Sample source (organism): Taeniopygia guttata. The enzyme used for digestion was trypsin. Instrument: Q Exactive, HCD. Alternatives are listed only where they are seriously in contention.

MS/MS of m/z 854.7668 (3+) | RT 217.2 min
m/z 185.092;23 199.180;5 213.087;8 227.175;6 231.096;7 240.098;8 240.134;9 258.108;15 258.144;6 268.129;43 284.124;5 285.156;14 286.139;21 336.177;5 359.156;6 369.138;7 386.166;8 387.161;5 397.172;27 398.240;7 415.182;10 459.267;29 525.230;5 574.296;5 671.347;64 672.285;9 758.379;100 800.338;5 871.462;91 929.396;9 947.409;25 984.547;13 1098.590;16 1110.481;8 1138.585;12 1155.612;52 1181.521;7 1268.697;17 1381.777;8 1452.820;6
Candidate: [+42.0106]-AATEQEQFYALLGNLLSPDNAVR
Confidence in the match: very strong
PTMs: acetylation on the N-terminus
Elemental formula: C113H176N30O38
Theoretical neutral mass: 2561.2762 Da
Error: +0.9 ppm
Share of listed intensity explained: 96%
Residues whose order the peaks leave open: A1-A2, Q5-E6, N20-R23
Ions assigned:
m/z 185.092;23(b_2) 199.180;5(int(LL-CO)) 213.087;8(int(PD)) 227.175;6(int(LL)) 231.096;7(int(TE)) 240.098;8(int(EQ-H2O)) 240.134;9(unassigned) 258.108;15(int(EQ)) 258.144;6(a_3) 268.129;43(b_3-H2O) 284.124;5(unassigned) 285.156;14(int(LGN)) 286.139;21(b_3) 336.177;5(y_6 2+) 359.156;6(int(TEQ)) 369.138;7(unassigned) 386.166;8(int(QEQ)) 387.161;5(unassigned) 397.172;27(b_4-H2O) 398.240;7(int(LLGN)) 415.182;10(b_4) 459.267;29(y_4) 525.230;5(b_5-H2O) 574.296;5(y_5) 671.347;64(y_6) 672.285;9(b_6) 758.379;100(y_7) 800.338;5(b_7) 871.462;91(y_8) 929.396;9(b_8-H2O) 947.409;25(b_8) 984.547;13(y_9) 1098.590;16(y_10) 1110.481;8(b_9) 1138.585;12(y_11-NH3) 1155.612;52(y_11) 1181.521;7(b_10) 1268.697;17(y_12) 1381.777;8(y_13) 1452.820;6(y_14)